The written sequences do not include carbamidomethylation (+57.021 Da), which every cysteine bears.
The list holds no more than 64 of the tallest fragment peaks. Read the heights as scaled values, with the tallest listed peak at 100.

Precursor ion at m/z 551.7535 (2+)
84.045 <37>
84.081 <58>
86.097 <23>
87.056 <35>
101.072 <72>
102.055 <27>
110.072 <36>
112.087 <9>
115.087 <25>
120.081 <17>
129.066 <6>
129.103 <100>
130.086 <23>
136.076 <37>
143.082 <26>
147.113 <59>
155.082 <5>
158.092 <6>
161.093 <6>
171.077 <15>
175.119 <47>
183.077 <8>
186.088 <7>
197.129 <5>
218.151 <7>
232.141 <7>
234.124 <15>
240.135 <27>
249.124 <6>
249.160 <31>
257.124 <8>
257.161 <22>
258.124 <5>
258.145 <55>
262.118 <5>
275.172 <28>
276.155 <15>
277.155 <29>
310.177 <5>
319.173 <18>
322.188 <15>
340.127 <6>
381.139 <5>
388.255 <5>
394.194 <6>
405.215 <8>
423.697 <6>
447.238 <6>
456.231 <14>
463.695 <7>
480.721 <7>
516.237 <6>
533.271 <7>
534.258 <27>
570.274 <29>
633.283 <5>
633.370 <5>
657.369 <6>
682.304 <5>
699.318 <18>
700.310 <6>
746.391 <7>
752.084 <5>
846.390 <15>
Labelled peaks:
mz,ion
175.12,y1
232.14,y2
319.17,y3
456.23,y4
570.27,y5
699.32,y6
846.39,y7
423.70,y7++
480.72,y8++
516.24,y9++
143.08,b2
257.12,b3
158.09,y1-NH3
115.09,a2
84.05,Imm-E-H2O
87.06,Imm-N
102.06,Imm-E
110.07,Imm-H
112.09,Imm-R-NH3
120.08,Imm-F
Sequences that fit:
#1 AANFENHSGR, 0.99
Elemental formula: C45H67N17O16
Monoisotopic mass: 1101.4952 Da
Precursor mass error: -2.5 ppm
Bonds covered: 9 of 9
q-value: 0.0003
Stretches of unproven order: none

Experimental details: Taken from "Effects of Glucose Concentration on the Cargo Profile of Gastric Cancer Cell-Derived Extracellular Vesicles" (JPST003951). The biological material was derived from Mus musculus. EVs isolated from conditioned media of GAN-KP cells; proteins analysed by LC-MS/MS on a Q Exactive and searched against SwissProt Mus musculus. Cleavage enzyme: trypsin. The experiment used Q Exactive as its mass spectrometer.